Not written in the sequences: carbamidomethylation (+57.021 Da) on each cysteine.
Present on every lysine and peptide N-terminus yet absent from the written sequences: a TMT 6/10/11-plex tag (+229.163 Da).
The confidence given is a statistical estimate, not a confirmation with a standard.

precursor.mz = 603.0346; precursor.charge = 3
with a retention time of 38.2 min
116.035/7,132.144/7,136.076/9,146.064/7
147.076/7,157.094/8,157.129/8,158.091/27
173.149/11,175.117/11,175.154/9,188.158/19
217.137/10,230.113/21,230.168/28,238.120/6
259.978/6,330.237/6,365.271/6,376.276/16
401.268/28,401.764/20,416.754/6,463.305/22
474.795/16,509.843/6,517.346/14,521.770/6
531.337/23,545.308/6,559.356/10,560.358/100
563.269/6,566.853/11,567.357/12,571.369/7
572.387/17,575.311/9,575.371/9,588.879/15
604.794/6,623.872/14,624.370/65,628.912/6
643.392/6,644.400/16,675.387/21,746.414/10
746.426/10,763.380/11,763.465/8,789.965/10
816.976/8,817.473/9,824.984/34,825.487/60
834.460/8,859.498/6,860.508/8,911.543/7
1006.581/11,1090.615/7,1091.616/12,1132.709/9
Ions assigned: y1 +K at 376.276 | y2 +S at 463.305 | y3 +P at 560.358 | y4 +D at 675.387 | y5 +A at 746.426 | y6 +L at 859.498 | y7 +F at 1006.581 | b3²⁺ +VKD at 401.268 | b4²⁺ +F at 474.795 | b5²⁺ +L at 531.337 | b6 +A at 1132.709 | b6²⁺ at 566.853 | b7²⁺ +D at 624.370 | cleaved tag at 230.168 | b6²⁺ iso1 at 567.357
Peptide call: VKDFLADPSK, probability 0.99
Chemical formula: C75[13C]12H142N15[15N]3O22 | Calculated monoisotopic mass: 1806.0860 Da | Matched intensity: 41% | From protein: 60S acidic ribosomal protein P0 (HaLaN_21243, A0A699ZYZ7) | Precursor neutral mass: 1806.082 Da

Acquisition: The study profiles the proteins of extracellular vesicles isolated from the culture medium of the microalga Haematococcus pluvialis at three growth stages (green vegetative motile, green nonmotile, red nonmotile cyst), grown under high light and sodium acetate stress. Two biological replicates per stage were TMT-labelled, pooled, and fractionated by HPLC before LC-MS/MS. Conditions of this sample: organism: Haematococcus pluvialis; material: extracellular vesicles from culture medium; treatment: high light (350 µmol/m2/s) and sodium acetate (45 mM) stress; extract: exosome protein extraction kit, tryptic peptides; method: TMT labelling, HPLC fractionation, LC-MS/MS. Enzyme: trypsin.